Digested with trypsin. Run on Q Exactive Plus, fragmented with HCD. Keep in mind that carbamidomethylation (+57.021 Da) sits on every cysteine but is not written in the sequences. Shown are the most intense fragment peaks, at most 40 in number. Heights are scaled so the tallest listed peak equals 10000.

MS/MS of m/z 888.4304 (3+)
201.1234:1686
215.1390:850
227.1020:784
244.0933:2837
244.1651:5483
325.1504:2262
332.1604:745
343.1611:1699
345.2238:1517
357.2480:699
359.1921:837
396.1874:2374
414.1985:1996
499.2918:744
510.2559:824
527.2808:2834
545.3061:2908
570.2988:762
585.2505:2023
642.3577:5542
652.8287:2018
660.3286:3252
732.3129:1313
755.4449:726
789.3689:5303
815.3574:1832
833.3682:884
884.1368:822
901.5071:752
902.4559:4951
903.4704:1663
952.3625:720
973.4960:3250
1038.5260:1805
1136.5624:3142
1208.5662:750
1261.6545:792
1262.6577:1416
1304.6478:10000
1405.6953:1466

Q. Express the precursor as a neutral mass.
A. 2662.269 Da, found by subtracting 1.00728 from the m/z and multiplying the difference by 3.

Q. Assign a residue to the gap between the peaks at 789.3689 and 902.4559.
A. Observed difference: 113.0870. Matching residue: leucine or isoleucine (L/I). Residue mass: 113.0841.

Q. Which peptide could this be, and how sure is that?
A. ENVALPETEQFTPAYALEDAEGLR
Match probability: 99%

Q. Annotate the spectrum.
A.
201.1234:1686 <none>
215.1390:850 <none>
227.1020:784 <int PE>
244.0933:2837 <b2>
244.1651:5483 <none>
325.1504:2262 <b3-18>
332.1604:745 <int PAY>
343.1611:1699 <b3>
345.2238:1517 <y3>
357.2480:699 <none>
359.1921:837 <none>
396.1874:2374 <b4-18>
414.1985:1996 <b4>
499.2918:744 <none>
510.2559:824 <b5-17>
527.2808:2834 <b5>
545.3061:2908 <y5>
570.2988:762 <none>
585.2505:2023 <int PETEQ>
642.3577:5542 <none>
652.8287:2018 <y12(2+)>
660.3286:3252 <y6>
732.3129:1313 <none>
755.4449:726 <none>
789.3689:5303 <y7>
815.3574:1832 <none>
833.3682:884 <none>
884.1368:822 <none>
901.5071:752 <none>
902.4559:4951 <y8>
903.4704:1663 <none>
952.3625:720 <none>
973.4960:3250 <y9>
1038.5260:1805 <none>
1136.5624:3142 <y10>
1208.5662:750 <none>
1261.6545:792 <none>
1262.6577:1416 <none>
1304.6478:10000 <y12>
1405.6953:1466 <y13>

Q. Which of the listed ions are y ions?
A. y3, y5, y6, y7, y8, y9, y10, y12 and y13.

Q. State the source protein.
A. CBF/Mak21 family protein (GL50803_004257, A8BHA5, Giardia intestinalis), residues 363 to 386.

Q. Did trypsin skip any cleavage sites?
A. None present.